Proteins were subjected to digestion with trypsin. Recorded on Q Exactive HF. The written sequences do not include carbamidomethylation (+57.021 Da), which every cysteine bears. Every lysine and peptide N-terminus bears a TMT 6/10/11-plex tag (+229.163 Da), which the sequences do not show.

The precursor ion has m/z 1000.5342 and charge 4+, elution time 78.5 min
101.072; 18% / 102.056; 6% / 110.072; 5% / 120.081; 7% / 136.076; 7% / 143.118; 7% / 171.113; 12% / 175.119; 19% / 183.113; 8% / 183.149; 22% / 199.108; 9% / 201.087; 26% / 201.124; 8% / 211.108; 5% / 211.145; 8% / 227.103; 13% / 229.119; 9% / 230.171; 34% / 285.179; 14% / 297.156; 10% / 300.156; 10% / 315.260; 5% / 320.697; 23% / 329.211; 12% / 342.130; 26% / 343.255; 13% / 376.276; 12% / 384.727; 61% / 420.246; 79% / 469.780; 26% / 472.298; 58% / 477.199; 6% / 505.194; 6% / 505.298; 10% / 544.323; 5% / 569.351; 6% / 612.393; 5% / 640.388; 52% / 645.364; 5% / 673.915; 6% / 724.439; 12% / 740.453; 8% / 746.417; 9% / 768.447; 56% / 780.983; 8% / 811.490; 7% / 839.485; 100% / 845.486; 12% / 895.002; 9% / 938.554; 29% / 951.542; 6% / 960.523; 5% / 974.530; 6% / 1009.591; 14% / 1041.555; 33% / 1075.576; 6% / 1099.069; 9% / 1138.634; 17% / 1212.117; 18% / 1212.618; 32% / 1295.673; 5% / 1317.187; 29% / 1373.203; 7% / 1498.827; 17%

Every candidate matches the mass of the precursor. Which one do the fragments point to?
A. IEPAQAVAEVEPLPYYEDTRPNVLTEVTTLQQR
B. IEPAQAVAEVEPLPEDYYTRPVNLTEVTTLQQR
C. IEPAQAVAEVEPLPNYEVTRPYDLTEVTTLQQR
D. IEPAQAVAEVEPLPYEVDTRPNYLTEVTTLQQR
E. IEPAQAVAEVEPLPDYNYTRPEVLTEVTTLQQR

It's B: IEPAQAVAEVEPLPEDYYTRPVNLTEVTTLQQR. b and y ions matched to peaks: 19 for A, 21 for B, 19 for C, 18 for D and 18 for E.

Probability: 99%
Interpreted peaks:
839.49 b6
472.30 b2
768.45 b5
640.39 b4
230.17 cleaved tag
1041.56 y17(2+)
1212.62 y20(2+)+i
1317.19 y22(2+)
938.55 b7
201.09 internal AE
342.13 internal PED
183.15 internal PL-28
175.12 y1
1212.12 y20(2+)
101.07 imm(Q)
1138.63 b9
1498.83 y13
1009.59 b8
227.10 internal EP
343.26 b1
171.11 internal AV
845.49 y7
297.16 internal PAQ
300.16 internal VAE
199.11 internal EP-28
746.42 y6
229.12 internal EV
1099.07 y18(2+)
201.12 internal VT
740.45 a5
183.11 internal VT-18
211.15 internal PL
811.49 a6
143.12 internal AV-28
1373.20 y23-17(2+)
136.08 imm(Y)
1075.58 y9
505.19 internal PEDY
102.06 imm(E)
569.35 b3
974.53 y8
315.26 a1
211.11 internal EV-18
612.39 a4
544.32 y4
645.36 y5